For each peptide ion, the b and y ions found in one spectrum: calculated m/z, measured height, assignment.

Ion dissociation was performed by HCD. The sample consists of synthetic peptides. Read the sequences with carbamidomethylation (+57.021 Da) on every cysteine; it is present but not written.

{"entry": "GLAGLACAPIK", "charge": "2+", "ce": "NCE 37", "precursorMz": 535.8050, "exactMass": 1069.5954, "data": [[147.113,21,"y1"],[171.113,89,"b2"],[242.150,28,"b3"],[260.197,7,"y2"],[299.171,14,"b4"],[357.250,100,"y3"],[386.723,2,"y7(2+)"],[428.287,32,"y4"],[588.317,38,"y5"],[659.354,92,"y6"],[772.439,16,"y7"],[829.460,58,"y8"],[900.497,41,"y9"]]}

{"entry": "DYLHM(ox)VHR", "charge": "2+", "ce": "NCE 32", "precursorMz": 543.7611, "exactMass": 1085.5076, "data": [[175.119,67,"y1"],[279.098,83,"b2"],[312.178,23,"y2"],[348.174,100,"y5(2+)"],[404.716,61,"y6(2+)"],[411.246,33,"y3"],[486.248,27,"y7(2+)"],[529.241,27,"b4"],[558.282,63,"y4"],[695.341,91,"y5"],[775.344,12,"b6"],[808.425,23,"y6"]]}

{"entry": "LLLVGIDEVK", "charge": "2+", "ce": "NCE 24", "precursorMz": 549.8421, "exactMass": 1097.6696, "data": [[147.113,2,"y1"],[227.175,90,"b2"],[246.181,4,"y2"],[340.259,41,"b3"],[375.224,2,"y3"],[380.216,1,"y7(2+)"],[436.758,16,"y8(2+)"],[439.328,10,"b4"],[490.251,5,"y4"],[493.300,3,"y9(2+)"],[496.349,2,"b5"],[603.335,6,"y5"],[660.356,81,"y6"],[759.425,63,"y7"],[872.509,100,"y8"],[985.593,8,"y9"]]}

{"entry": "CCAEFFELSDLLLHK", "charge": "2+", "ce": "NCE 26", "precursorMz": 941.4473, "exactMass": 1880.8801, "data": [[147.113,9,"y1"],[284.172,35,"y2"],[321.069,69,"b2"],[392.106,67,"b3"],[397.256,27,"y3"],[510.340,22,"y4"],[521.148,100,"b4"],[623.424,21,"y5"],[668.217,41,"b5"],[738.451,19,"y6"],[815.285,18,"b6"],[825.483,76,"y7"],[861.432,6,"y14(2+)"],[868.395,22,"b14(2+)"],[938.567,56,"y8"],[944.328,17,"b7"],[1057.412,20,"b8"],[1067.609,65,"y9"],[1214.678,81,"y10"],[1361.746,73,"y11"],[1561.826,28,"y13"]]}

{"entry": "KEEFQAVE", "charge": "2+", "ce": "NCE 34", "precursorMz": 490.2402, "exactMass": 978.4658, "data": [[148.060,100,"y1"],[247.129,26,"y2"],[258.145,6,"b2"],[318.166,4,"y3"],[331.661,25,"b5(2+)"],[367.179,4,"b6(2+)"],[387.187,10,"b3"],[534.256,18,"b4"],[662.314,29,"b5"],[733.352,68,"b6"],[832.420,9,"b7"]]}

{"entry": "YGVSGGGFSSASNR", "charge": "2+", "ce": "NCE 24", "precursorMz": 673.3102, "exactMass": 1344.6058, "data": [[175.119,3,"y1"],[221.092,44,"b2"],[289.162,4,"y2"],[320.160,32,"b3"],[376.194,11,"y3"],[407.193,19,"b4"],[447.231,7,"y4"],[464.214,7,"b5"],[470.218,3,"y10(2+)"],[513.734,24,"y11(2+)"],[521.235,6,"b6"],[534.263,16,"y5"],[563.268,26,"y12(2+)"],[578.257,4,"b7"],[591.779,11,"y13(2+)"],[621.295,39,"y6"],[725.325,7,"b8"],[768.363,16,"y7"],[812.357,3,"b9"],[825.385,22,"y8"],[882.406,32,"y9"],[939.428,64,"y10"],[970.427,2,"b11"],[1026.460,100,"y11"],[1125.528,4,"y12"],[1182.550,5,"y13"]]}

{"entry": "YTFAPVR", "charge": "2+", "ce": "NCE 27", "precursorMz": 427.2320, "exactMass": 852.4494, "data": [[175.119,5,"y1"],[265.118,17,"b2"],[295.176,2,"y5(2+)"],[371.240,25,"y3"],[442.277,28,"y4"],[589.346,100,"y5"],[690.393,27,"y6"]]}

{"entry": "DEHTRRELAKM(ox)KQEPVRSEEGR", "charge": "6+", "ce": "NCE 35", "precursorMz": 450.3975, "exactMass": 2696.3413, "data": [[175.119,4,"y1"],[232.140,21,"y2"],[245.077,3,"b2"],[308.814,4,"b7(3+)"],[310.498,22,"y8(3+)"],[346.509,2,"b8(3+)"],[361.183,8,"y3"],[367.183,13,"y6(2+)"],[370.188,3,"b9(3+)"],[412.886,2,"b10(3+)"],[416.717,19,"y7(2+)"],[462.718,3,"b7(2+)"],[465.244,100,"y8(2+)"],[504.596,1,"b12(3+)"],[529.765,12,"y9(2+)"],[547.283,2,"b13(3+)"],[554.778,2,"b9(2+)"],[577.258,2,"y5"],[590.297,1,"b14(3+)"],[593.794,5,"y10(2+)"],[618.826,3,"b10(2+)"],[657.842,2,"y11(2+)"]]}

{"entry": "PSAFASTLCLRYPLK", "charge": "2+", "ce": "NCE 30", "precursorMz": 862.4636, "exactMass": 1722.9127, "data": [[147.113,15,"y1"],[185.092,23,"b2"],[256.129,85,"b3"],[357.250,31,"y3"],[403.198,77,"b4"],[474.235,100,"b5"],[520.313,15,"y4"],[561.267,54,"b6"],[662.314,46,"b7"],[676.414,23,"y5"],[684.342,8,"b12(2+)"],[734.903,15,"y12(2+)"],[770.421,23,"y13(2+)"],[775.398,54,"b8"],[789.498,8,"y6"],[813.937,31,"y14(2+)"],[949.529,38,"y7"],[1062.613,31,"y8"],[1163.661,31,"y9"],[1204.614,15,"b11"],[1250.693,77,"y10"],[1321.730,54,"y11"],[1367.678,23,"b12"],[1468.798,15,"y12"],[1539.835,8,"y13"]]}

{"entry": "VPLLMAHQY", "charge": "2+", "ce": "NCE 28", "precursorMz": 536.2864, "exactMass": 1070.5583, "data": [[182.081,4,"y1"],[197.128,17,"b2"],[310.140,5,"y2"],[310.213,8,"b3"],[423.297,4,"b4"],[438.226,1,"y7(2+)"],[445.749,7,"b8(2+)"],[447.199,8,"y3"],[486.752,100,"y8(2+)"],[518.236,9,"y4"],[554.337,1,"b5"],[625.374,2,"b6"],[649.276,22,"y5"],[762.360,36,"y6"],[875.444,30,"y7"],[972.497,15,"y8"]]}

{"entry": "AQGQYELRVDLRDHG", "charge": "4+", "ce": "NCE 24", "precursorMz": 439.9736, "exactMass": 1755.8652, "data": [[200.103,25,"b2"],[213.098,1,"y2"],[257.124,1,"b3"],[299.159,87,"y5(2+)"],[360.868,5,"y9(3+)"],[403.883,3,"y10(3+)"],[458.237,9,"y11(3+)"],[500.923,4,"y12(3+)"],[519.930,100,"y13(3+)"],[540.799,11,"y9(2+)"],[562.617,4,"y14(3+)"],[580.788,6,"b10(2+)"],[597.310,3,"y5"],[605.320,16,"y10(2+)"],[686.852,64,"y11(2+)"],[750.881,1,"y12(2+)"]]}